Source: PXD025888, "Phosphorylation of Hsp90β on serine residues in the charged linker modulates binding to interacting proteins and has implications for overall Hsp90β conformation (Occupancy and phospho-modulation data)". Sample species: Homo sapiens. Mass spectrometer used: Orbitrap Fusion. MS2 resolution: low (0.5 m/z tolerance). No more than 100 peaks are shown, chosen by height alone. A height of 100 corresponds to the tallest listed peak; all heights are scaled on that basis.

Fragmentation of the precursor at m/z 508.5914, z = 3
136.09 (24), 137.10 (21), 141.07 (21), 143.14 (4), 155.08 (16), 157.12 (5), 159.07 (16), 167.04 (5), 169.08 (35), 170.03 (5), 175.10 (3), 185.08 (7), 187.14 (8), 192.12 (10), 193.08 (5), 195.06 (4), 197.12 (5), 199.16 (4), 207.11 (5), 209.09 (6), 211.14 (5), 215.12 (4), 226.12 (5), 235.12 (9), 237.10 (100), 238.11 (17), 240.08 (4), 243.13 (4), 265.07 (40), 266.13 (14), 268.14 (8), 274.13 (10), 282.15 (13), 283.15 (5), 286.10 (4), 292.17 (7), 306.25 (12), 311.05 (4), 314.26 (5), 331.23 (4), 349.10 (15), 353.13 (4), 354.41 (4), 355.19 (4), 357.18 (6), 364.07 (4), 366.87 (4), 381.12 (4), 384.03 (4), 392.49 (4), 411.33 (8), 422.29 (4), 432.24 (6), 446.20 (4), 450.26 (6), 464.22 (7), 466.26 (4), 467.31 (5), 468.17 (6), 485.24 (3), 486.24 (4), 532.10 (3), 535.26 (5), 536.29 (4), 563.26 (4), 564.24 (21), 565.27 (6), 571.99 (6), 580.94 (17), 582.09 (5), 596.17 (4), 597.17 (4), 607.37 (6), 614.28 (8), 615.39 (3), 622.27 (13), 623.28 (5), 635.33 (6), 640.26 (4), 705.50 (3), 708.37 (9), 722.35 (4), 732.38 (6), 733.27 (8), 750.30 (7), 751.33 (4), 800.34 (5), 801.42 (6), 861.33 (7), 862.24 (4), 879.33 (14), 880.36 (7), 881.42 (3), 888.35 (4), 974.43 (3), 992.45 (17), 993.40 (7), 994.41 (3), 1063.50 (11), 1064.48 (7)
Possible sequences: {"TYVPALEQSADGHK[+8.0142]": "99%"}
Chemical formula: C60[13C]6H102N16[15N]2O23 | Calculated mass: 1522.7507 Da | Mass error: +1.1 ppm | Explained intensity: 41% | Backbone bonds with an ion: 12 of 13 | Protein match: RNA-binding protein 10 (RBM10, P98175) | Species: Homo sapiens | Residues whose order the peaks leave open: T1-Y2
Annotated peaks:
m/z 136.09: immonium Y
m/z 155.08: y1
m/z 237.10: a2
m/z 265.07: b2
m/z 274.13: y2-H2O
m/z 292.17: y2
m/z 349.10: y3
m/z 364.07: b3
m/z 446.20: y4-H2O
m/z 464.22: y4
m/z 535.26: y5
m/z 580.94: y11 2+
m/z 622.27: y6
m/z 623.28: y6 M+1
m/z 733.27: y7-NH3
m/z 750.30: y7
m/z 751.33: y7 M+1
m/z 879.33: y8
m/z 880.36: y8 M+1
m/z 992.45: y9
m/z 993.40: y9 M+1
m/z 1063.50: y10
m/z 1064.48: y10 M+1